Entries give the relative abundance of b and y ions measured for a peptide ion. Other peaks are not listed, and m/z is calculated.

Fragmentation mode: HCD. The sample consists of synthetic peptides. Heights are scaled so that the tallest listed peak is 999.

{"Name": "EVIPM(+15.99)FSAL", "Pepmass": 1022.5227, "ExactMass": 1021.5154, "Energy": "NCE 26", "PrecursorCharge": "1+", "Mz": [229.118,437.239,586.291,681.328,733.359,794.412,820.391,891.428], "y": [10,10,10,999,30,60,20,40], "label": ["b2","y4","b5","y6","b6","y7","b7","b8"]}

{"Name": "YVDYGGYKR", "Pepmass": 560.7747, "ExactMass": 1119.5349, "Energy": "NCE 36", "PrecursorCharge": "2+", "Mz": [175.119,263.139,290.664,303.214,372.195,378.166,429.709,466.277,479.243,523.299,580.320,743.383,858.410,957.479], "y": [210,140,30,10,70,120,60,20,30,80,390,490,999,150], "label": ["y1","b2","y5^2","y2","y6^2","b3","y7^2","y3","y8^2","y4","y5","y6","y7","y8"]}

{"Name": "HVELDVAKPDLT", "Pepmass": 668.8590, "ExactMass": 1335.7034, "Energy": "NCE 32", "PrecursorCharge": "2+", "Mz": [120.066,233.150,237.135,366.177,445.229,479.261,495.274,552.788,573.324,594.288,600.330,609.330,644.361,693.357,743.430,764.394,858.457,892.489,971.541,1100.583,1104.568,1199.652], "y": [20,80,999,210,509,130,40,160,170,340,20,130,80,270,60,350,70,130,60,240,10,80], "label": ["y1","y2","b2","b3","y4","b4","b9^2","b10^2","y5","b5","y11^2","b11^2","y6","b6","y7","b7","y8","b8","y9","y10","b10","y11"]}

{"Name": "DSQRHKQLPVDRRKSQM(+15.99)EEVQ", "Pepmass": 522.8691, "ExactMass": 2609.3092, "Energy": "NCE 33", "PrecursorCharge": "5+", "Mz": [147.076,246.145,312.646,376.694,440.723,487.226,497.265,624.285,652.839,746.050,789.065], "y": [999,60,20,320,180,40,180,100,120,60,539], "label": ["y1","y2","b5^2","b6^2","b7^2","b4","b8^2","b5","b11^2","b18^3","b19^3"]}

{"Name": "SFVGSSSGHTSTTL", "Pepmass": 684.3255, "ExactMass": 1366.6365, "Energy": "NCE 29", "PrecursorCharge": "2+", "Mz": [132.102,233.150,235.108,334.176,567.275,716.357,803.389,890.421,947.422,977.453,1034.454,1133.543,1135.501], "y": [80,130,949,150,110,100,80,150,80,180,999,390,80], "label": ["y1","y2","b2","b3","y12^2","y7","y8","y9","b10","y10","b11","y12","b12"]}

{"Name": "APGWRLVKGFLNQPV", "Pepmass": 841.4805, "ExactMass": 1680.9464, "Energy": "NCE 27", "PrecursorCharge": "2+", "Mz": [118.086,169.097,215.139,343.198,457.241,556.822,568.299,613.364,670.385,681.383,717.393,734.415,757.436,774.414,780.452,782.941,805.962,902.509,908.547,965.568,1112.636,1225.720,1339.763,1467.822], "y": [40,20,460,70,50,20,40,50,120,40,80,999,50,60,180,130,50,60,160,20,70,100,130,120], "label": ["y1","b2","y2","y3","y4","b10^2","b5","b11^2","b12^2","b6","y6","b13^2","y13^2","y7","b7","b14^2","y14^2","y8","b8","b9","b10","b11","b12","b13"]}

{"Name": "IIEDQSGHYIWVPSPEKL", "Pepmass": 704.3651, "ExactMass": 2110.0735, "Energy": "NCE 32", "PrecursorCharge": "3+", "Mz": [227.175,260.197,335.692,389.239,440.712,471.245,486.292,522.243,573.324,670.377,671.825,684.869,686.336,713.380,756.896,769.445,820.925,878.439,880.416,926.449,942.960,955.525,999.502,1043.479,1068.609,1156.563,1231.672,1342.643,1368.731,1425.753,1441.711,1512.785], "y": [350,320,140,30,20,20,629,50,130,999,20,20,20,10,20,160,30,60,50,10,210,130,70,130,60,120,60,50,10,20,20,20], "label": ["b2","y2","y6^2","y3","b8^2","b4","y4","b9^2","y5","y6","b11^2","y11^2","b6","y12^2","y13^2","y7","y14^2","y15^2","b8","b16^2","y16^2","y8","y17^2","b9","y9","b10","y10","b11","y11","y12","b12","y13"]}

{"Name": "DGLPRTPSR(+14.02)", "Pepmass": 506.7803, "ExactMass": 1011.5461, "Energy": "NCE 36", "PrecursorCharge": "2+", "Mz": [173.056,189.135,286.140,320.674,364.214,373.219,420.756,449.267,474.267,539.294,640.341,727.421,824.426], "y": [30,140,20,10,110,50,20,999,80,30,10,30,40], "label": ["b2","y1","b3","b6^2","y6^2","y3","y7^2","y8^2","y4","b5","b6","y6","b8"]}

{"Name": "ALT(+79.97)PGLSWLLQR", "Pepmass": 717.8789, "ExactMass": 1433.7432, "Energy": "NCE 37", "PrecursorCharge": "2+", "Mz": [175.119,185.128,303.178,366.142,416.262,529.346,535.311,715.425,802.457,915.541,972.562,1069.615], "y": [210,190,120,170,200,250,210,320,759,450,490,999], "label": ["y1","b2","y2","b3","y3","y4","y9^2","y5","y6","y7","y8","y9"]}

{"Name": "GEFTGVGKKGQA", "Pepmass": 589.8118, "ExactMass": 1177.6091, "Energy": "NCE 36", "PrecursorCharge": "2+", "Mz": [187.071,334.140,372.722,403.230,423.246,435.187,492.209,496.780,531.325,588.346,687.415,744.436,845.484,992.552], "y": [879,340,230,749,430,130,80,280,220,999,300,859,599,170], "label": ["b2","b3","y8^2","y4","y9^2","b4","b5","y10^2","y5","y6","y7","y8","y9","y10"]}

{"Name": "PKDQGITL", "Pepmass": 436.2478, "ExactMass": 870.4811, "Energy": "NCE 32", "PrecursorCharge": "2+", "Mz": [132.102,226.155,233.150,320.177,341.182,370.701,469.241,526.262,639.346,740.394,774.436], "y": [719,190,999,40,130,40,70,210,420,200,60], "label": ["y1","b2","y2","b6^2","b3","b7^2","b4","b5","b6","b7","y7"]}

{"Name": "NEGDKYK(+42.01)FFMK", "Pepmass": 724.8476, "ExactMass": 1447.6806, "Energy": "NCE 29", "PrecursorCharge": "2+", "Mz": [147.113,244.093,278.153,301.114,416.141,425.222,439.206,512.740,517.281,544.236,572.290,574.794,586.275,603.305,651.795,667.826,742.396,877.405,905.459,1024.473,1033.554,1148.581,1171.542,1205.602,1302.582,1334.645], "y": [529,480,539,80,180,360,90,130,170,60,430,80,70,999,30,549,390,190,699,360,350,190,310,789,170,30], "label": ["y1","b2","y2","b3","b4","y3","b7^2","b8^2","y7^2","b5","y4","y8^2","b9^2","y9^2","b10^2","y10^2","y5","b7","y6","b8","y7","y8","b9","y9","b10","y10"]}